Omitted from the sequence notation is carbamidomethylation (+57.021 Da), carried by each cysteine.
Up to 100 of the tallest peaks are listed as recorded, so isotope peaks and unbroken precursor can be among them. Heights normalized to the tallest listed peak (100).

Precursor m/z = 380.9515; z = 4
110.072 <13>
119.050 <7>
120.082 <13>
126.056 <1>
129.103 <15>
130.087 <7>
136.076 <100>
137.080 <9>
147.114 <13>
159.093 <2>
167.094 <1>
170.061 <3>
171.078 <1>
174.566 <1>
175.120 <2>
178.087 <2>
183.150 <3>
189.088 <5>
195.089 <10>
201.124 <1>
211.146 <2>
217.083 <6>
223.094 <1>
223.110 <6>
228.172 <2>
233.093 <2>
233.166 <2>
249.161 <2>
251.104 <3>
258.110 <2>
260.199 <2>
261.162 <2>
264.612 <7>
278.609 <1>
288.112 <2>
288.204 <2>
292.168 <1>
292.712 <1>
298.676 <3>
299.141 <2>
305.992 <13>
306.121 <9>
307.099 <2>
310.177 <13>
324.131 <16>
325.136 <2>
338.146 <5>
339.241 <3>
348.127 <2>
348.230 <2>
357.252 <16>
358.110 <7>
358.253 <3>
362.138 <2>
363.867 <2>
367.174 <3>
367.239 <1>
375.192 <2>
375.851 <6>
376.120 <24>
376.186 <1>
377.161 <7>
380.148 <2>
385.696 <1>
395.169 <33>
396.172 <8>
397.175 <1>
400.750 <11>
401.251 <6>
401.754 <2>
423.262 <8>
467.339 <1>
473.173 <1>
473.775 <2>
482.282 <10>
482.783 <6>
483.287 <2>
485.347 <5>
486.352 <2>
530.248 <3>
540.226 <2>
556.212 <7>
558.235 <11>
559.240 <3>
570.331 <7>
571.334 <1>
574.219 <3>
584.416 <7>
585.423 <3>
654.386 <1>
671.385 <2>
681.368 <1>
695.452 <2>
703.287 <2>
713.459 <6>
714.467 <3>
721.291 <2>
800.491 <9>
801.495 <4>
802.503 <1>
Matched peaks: imm Y 136.076 | b4 395.169 | y3 357.252 | b3 324.131 | y1-H2O 129.103 | y1 147.114 | imm H 110.072 | b5 558.235 | y7²⁺ 400.750 | b2 195.089 | y8²⁺ 482.282 | imm Y iso1 137.080 | y7 800.491 | b3-H2O 306.121 | b4 iso1 396.172 | b4-H2O 377.161 | y1-NH3 130.087 | y5 584.416 | int(SE) 217.083 | y8²⁺ iso1 482.783 | y6 713.459 | y7²⁺ iso1 401.251 | int(YS-CO) 223.110 | int(SE-CO) 189.088 | y4 485.347 | y7 iso1 801.495 | a4 367.174 | y3-H2O 339.241 | int(YS) 251.104 | int(PL-CO) 183.150 | y3 iso1 358.253 | y6 iso1 714.467 | y5 iso1 585.423 | b5 iso1 559.240 | y7²⁺ iso2 401.754 | int(YS-H2O) 233.093 | y6-H2O²⁺ 348.230 | y4 iso1 486.352 | y2 260.199 | int(YSE-H2O) 362.138 | b5-H2O 540.226 | b3 iso1 325.136 | y8²⁺ iso2 483.287 | int(PL) 211.146 | int(VK) 228.172 | b6-H2O 703.287 | y6-H2O 695.452 | b6 721.291 | int(YSE) 380.148 | int(GEA) 258.110 | y7 iso2 802.503 | y5²⁺ 292.712 | a2 167.094 | y4-H2O 467.339 | b4 iso2 397.175
Sequences that fit:
  HGEAYYSEVKPLK, 99%
Chemical formula: C70H105N17O21 | Calculated mass: 1519.7671 Da | Precursor mass error: +6.4 ppm | Share of listed intensity explained: 70% | Bonds covered: 11 of 12 | Protein match: Serine/threonine-protein kinase PAK 5 (PAK5, Q9P286) | Position in protein: 177-189 | Organism: Homo sapiens | Observed mass: 1519.777 Da

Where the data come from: The sample was taken from Homo sapiens. Digest: trypsin. Precursor fragmentation: HCD.